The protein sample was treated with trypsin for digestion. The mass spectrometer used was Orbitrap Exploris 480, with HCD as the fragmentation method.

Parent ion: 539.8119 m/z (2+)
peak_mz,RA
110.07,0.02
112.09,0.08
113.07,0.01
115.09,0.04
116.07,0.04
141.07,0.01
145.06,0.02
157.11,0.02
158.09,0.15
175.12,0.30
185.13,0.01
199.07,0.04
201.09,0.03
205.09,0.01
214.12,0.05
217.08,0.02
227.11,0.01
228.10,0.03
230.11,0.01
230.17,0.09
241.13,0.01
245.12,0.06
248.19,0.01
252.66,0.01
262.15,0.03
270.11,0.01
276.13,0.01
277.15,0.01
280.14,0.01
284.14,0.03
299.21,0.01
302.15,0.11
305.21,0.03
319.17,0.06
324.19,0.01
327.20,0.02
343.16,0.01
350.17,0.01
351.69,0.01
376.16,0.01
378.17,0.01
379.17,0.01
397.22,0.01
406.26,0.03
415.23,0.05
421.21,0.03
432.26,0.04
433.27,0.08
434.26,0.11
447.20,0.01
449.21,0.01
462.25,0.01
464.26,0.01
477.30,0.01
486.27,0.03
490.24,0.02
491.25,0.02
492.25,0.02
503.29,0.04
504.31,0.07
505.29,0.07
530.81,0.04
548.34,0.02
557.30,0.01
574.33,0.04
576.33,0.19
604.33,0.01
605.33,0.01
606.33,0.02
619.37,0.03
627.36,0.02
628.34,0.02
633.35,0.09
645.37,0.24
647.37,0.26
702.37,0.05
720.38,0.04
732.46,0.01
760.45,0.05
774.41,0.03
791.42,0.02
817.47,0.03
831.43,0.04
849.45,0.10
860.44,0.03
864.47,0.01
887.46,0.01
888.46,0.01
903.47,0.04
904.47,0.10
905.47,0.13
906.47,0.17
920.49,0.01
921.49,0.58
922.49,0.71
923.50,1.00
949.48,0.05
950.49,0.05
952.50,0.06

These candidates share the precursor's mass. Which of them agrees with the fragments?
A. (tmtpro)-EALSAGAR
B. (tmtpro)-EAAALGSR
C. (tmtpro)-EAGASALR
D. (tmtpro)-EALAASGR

Answer: B ((tmtpro)-EAAALGSR). The matched b and y ions number 5 for A, 13 for B, 8 for C and 7 for D.

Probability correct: 99%
Labelled peaks:
- 175.12: y1 +R
- 262.15: y2 +S
- 319.17: y3 +G
- 432.26: y4 +L
- 503.29: y5 +A
- 574.33: y6 +A
- 645.37: y7 +A
- 434.26: b1 +(tmtpro)-E
- 505.29: b2 +A
- 576.33: b3 +A
- 647.37: b4 +A
- 760.45: b5 +L
- 817.47: b6 +G
- 157.11: y1-H2O
- 158.09: y1-NH3
- 245.12: y2-NH3
- 302.15: y3-NH3
- 415.23: y4-NH3
- 486.27: y5-NH3
- 557.30: y6-NH3
- 627.36: y7-H2O
- 628.34: y7-NH3
- 406.26: a1
- 477.30: a2
- 548.34: a3
- 619.37: a4
- 732.46: a5
- 530.81: parent-H2O(2+)
- 214.12: internal AAA
- 327.20: internal AAAL
- 112.09: R-NH3 immonium
- 305.21: cleaved tag